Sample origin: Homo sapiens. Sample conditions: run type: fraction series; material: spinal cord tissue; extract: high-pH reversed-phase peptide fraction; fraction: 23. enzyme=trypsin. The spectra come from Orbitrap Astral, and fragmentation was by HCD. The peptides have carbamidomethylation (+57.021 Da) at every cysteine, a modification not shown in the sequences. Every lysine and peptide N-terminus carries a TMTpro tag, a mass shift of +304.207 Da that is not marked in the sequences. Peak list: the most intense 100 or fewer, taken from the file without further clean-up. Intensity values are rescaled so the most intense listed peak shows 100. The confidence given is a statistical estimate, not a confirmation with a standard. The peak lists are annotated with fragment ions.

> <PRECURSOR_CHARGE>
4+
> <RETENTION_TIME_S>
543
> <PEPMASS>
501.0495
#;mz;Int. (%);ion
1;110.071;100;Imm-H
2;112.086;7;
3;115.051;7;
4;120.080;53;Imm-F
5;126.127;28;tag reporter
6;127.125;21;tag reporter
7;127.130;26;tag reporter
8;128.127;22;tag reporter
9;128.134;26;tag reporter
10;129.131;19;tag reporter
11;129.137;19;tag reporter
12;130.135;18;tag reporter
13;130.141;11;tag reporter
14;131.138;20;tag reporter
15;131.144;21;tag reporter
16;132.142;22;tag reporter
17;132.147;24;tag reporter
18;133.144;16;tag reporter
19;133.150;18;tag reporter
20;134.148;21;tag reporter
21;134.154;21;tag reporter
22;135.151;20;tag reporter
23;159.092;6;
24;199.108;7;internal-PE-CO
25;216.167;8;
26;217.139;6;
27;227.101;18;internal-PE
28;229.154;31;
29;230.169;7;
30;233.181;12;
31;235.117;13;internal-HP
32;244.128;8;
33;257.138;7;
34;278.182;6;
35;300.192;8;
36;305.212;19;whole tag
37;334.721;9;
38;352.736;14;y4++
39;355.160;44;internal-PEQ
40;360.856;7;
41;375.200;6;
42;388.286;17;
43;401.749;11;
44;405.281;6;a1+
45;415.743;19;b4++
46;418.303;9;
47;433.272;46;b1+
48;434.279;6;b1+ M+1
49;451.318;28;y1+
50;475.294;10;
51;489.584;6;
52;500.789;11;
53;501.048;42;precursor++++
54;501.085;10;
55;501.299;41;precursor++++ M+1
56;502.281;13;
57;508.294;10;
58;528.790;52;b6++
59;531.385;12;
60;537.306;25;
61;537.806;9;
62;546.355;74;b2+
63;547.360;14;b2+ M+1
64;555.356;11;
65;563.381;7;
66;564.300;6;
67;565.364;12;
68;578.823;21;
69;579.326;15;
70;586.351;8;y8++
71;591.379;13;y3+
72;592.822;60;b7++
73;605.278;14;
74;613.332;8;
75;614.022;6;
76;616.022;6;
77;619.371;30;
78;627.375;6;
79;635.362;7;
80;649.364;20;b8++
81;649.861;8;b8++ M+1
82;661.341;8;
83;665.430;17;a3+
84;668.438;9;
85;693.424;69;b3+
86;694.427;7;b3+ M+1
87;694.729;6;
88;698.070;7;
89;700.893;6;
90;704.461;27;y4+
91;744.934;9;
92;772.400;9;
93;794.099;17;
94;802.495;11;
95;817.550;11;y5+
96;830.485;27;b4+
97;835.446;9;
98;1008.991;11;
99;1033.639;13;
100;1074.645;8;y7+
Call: QLFHPEQLIT(-h2o)GK (prob. 75%); QIFHPEQLIT(-h2o)GK (prob. 15%)